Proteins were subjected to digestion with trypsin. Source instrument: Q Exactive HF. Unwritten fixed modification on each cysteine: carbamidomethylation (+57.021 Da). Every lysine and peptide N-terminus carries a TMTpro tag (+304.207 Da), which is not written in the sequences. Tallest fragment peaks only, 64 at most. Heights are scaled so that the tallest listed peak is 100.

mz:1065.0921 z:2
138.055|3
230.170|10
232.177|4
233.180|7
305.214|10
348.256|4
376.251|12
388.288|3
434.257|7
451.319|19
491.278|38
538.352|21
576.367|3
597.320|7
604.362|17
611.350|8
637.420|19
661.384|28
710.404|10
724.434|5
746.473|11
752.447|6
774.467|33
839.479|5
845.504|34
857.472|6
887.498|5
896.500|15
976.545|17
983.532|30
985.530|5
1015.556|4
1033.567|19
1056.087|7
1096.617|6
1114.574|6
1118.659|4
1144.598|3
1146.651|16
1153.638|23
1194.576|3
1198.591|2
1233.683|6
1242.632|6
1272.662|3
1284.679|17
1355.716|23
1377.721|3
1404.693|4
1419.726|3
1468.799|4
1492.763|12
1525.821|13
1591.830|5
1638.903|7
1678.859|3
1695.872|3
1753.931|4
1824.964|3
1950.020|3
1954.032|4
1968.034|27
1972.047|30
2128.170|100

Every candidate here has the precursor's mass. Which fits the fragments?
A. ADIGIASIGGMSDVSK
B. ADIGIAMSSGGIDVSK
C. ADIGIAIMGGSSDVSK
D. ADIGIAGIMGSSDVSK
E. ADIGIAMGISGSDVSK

Option E, ADIGIAMGISGSDVSK.

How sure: 0.99
Annotated peaks:
| m/z | ion |
|---|---|
| 305.214 | whole tag |
| 348.256 | a1+ |
| 376.251 | b1+ |
| 451.319 | y1+ |
| 491.278 | b2+ |
| 538.352 | y2+ |
| 576.367 | a3+ |
| 604.362 | b3+ |
| 637.420 | y3+ |
| 661.384 | b4+ |
| 746.473 | a5+ |
| 752.447 | y4+ |
| 774.467 | b5+ |
| 839.479 | y5+ |
| 845.504 | b6+ |
| 896.500 | y6+ |
| 976.545 | b7+ |
| 983.532 | y7+ |
| 1015.556 | b8-H2O+ |
| 1033.567 | b8+ |
| 1056.087 | precursor-H2O++ |
| 1096.617 | y8+ |
| 1118.659 | a9+ |
| 1146.651 | b9+ |
| 1153.638 | y9+ |
| 1233.683 | b10+ |
| 1284.679 | y10+ |
| 1355.716 | y11+ |
| 1468.799 | y12+ |
| 1492.763 | b13+ |
| 1525.821 | y13+ |
| 1591.830 | b14+ |
| 1638.903 | y14+ |
| 1678.859 | b15+ |
| 1753.931 | y15+ |